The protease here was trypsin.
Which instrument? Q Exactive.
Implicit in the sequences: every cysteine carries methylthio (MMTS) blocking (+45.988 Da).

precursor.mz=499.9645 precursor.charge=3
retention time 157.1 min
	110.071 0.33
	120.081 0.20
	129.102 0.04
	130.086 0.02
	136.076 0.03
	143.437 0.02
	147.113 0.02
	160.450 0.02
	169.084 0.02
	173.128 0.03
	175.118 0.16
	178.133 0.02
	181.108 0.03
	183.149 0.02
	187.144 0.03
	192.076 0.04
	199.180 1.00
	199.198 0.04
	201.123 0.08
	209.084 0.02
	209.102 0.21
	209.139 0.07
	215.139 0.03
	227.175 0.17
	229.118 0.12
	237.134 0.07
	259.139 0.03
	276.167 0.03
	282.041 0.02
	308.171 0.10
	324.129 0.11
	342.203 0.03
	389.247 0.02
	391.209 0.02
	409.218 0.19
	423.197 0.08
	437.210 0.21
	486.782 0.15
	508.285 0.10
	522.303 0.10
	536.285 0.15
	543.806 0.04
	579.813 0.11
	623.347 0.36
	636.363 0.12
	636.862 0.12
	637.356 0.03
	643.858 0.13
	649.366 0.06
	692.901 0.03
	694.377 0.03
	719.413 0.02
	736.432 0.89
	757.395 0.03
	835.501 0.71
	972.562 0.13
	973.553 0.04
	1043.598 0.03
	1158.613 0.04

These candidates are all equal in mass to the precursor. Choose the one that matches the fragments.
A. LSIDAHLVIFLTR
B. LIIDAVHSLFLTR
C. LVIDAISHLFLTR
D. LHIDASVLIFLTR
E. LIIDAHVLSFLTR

Option E: LIIDAHVLSFLTR. The matched b and y ions number 5 for A, 13 for B, 4 for C, 4 for D and 15 for E.

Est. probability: 0.99
Marked peaks:
175.118 → y_1
276.167 → y_2
389.247 → y_3
623.347 → y_5
736.432 → y_6
835.501 → y_7
972.562 → y_8
486.782 → y_8^2
1043.598 → y_9
522.303 → y_9^2
1158.613 → y_10
579.813 → y_10^2
636.363 → y_11^2
692.901 → y_12^2
227.175 → b_2
259.139 → y_2-NH3
719.413 → y_6-NH3
199.180 → a_2
173.128 → int(LS-CO)
181.108 → int(AH-CO)
187.144 → int(LT-CO)
201.123 → int(LS)
209.102 → int(AH)
209.139 → int(HV-CO)
215.139 → int(LT)
229.118 → int(ID)
237.134 → int(HV)
308.171 → int(AHV)
324.129 → int(DAH)
342.203 → int(IID)
423.197 → int(DAHV)
437.210 → int(IDAH)
110.071 → imm. H
120.081 → imm. F
636.862 → y_11^2 M+1